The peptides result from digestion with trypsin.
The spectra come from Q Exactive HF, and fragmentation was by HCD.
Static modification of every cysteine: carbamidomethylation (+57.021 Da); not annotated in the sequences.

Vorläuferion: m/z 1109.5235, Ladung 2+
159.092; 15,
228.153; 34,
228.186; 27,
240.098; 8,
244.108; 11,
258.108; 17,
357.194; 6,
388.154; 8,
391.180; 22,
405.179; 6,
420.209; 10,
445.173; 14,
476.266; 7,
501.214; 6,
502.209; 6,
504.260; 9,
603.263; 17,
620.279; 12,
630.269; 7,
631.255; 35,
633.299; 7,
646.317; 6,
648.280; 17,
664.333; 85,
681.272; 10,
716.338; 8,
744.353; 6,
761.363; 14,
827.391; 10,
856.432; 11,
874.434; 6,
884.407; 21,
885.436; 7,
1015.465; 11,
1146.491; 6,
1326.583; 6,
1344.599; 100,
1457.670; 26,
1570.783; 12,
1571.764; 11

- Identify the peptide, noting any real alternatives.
  * QEFGWIIPTMMGYPFSEGK - 99%

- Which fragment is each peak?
  159.092 immonium W
240.098 b2-H2O
244.108 int. GW
258.108 b2
357.194 int. GWI
388.154 b3-NH3
405.179 b3
420.209 y4
445.173 b4-NH3
504.260 int. FGWI
620.279 a5
630.269 b5-H2O
631.255 b5-NH3
646.317 y6-H2O
648.280 b5
664.333 y6
681.272 int. PTMMGY
761.363 b6
827.391 y7
856.432 b7-H2O
874.434 b7
884.407 y8
1015.465 y9
1146.491 y10
1326.583 y12-H2O
1344.599 y12
1457.670 y13
1570.783 y14

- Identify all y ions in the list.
  y4, y6, y7, y8, y9, y10, y12, y13 and y14.

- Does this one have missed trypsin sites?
  None.